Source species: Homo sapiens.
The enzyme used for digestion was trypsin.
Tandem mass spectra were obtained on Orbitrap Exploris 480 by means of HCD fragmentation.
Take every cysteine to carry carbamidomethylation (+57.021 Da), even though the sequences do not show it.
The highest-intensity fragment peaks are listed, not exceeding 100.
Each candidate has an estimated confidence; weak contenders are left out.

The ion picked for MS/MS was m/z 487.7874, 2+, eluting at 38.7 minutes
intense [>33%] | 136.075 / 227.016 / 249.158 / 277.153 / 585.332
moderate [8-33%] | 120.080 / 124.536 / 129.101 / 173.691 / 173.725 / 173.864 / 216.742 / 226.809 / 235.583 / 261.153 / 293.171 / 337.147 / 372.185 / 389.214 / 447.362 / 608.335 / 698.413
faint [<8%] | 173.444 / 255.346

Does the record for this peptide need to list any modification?
The answer is no.

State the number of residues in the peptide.
Residues: 8.

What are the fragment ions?
249.158 (a2) | 585.332 (y5) | 136.075 (imm Y) | 277.153 (b2) | 698.413 (y6) | 293.171 (y5 2+) | 129.101 (y1-H2O) | 261.153 (y2) | 389.214 (y3) | 372.185 (y3-NH3)

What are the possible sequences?
1. LYLPVQNK | 0.99